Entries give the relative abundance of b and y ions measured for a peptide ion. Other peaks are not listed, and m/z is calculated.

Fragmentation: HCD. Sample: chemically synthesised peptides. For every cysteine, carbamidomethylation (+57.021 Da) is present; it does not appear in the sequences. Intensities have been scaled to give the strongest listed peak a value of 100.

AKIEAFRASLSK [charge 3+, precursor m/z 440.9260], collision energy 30
147.113 22 y1
200.139 21 b2
234.145 13 y2
313.223 5 b3
347.229 2 y3
404.737 2 y7++
440.256 14 y8++
442.266 1 b4
487.775 4 b9++
504.777 40 y9++
513.303 2 b5
561.319 100 y10++
587.833 2 b11++
625.367 7 y11++
661.399 1 y6
808.468 2 y7
879.505 10 y8
1008.547 6 y9

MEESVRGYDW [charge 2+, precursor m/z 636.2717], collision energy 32
205.097 21 y1
261.090 45 b2
320.124 18 y2
390.133 5 b3
696.310 16 y5
732.334 6 b6
789.356 9 b7
795.378 11 y6
882.410 51 y7
952.419 13 b8
1011.453 100 y8
1067.446 41 b9
1140.496 53 y9

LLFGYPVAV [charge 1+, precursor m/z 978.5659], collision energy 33
189.123 13 y2
227.175 24 b2
288.192 7 y3
374.244 5 b3
385.245 100 y4
431.265 15 b4
548.308 9 y5
594.329 5 b5
691.381 2 b6

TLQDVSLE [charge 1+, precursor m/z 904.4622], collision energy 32
148.060 5 y1
215.139 44 b2
261.145 10 y2
343.198 25 b3
348.177 4 y3
447.245 2 y4
458.225 100 b4
557.293 17 b5
644.325 10 b6
690.330 4 y6